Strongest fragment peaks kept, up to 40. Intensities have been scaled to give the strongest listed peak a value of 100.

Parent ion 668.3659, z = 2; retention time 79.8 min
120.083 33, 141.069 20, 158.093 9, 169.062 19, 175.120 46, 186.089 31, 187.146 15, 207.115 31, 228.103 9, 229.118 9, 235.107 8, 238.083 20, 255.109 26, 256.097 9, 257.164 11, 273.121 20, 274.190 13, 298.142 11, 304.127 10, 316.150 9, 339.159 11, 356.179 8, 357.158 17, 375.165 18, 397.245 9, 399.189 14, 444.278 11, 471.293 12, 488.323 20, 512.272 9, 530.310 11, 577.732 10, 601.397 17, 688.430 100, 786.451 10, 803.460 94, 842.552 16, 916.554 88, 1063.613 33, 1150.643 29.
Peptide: ANSFLDSLTLVR [confident]
Modifications: none | Chemical formula: C59H98N16O19 | Monoisotopic mass: 1334.7194 Da | Explained intensity: 77% | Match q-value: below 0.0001 | Species: Corynebacterium glutamicum | Order not fixed by the main ion series: A1-N2, T9-L10
Fragment ions:
mz,ion
120.083,imm. F
158.093,a2
169.062,b2-NH3
175.120,y1
186.089,b2
207.115,int SF-CO
229.118,int LD
235.107,int SF
255.109,b3-H2O
256.097,b3-NH3
257.164,y2-NH3
273.121,b3
274.190,y2
298.142,int LDS-H2O
316.150,int LDS
471.293,y4-NH3
488.323,y4
601.397,y5
688.430,y6
786.451,y7-NH3
803.460,y7
916.554,y8
1063.613,y9
1150.643,y10

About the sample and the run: The origin of the sample is Corynebacterium glutamicum ATCC 13032. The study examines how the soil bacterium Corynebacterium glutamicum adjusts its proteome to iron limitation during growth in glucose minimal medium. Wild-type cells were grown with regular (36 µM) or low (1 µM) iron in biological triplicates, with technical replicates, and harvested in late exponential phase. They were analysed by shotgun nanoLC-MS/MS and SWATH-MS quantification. Sample conditions: strain: ATCC 13032; genotype: wild type; material: cells; medium: glucose minimal medium; time: late exponential phase; treatment: regular iron; dose: 36 µM iron. The protein sample was treated with trypsin for digestion. Recorded on TripleTOF 6600.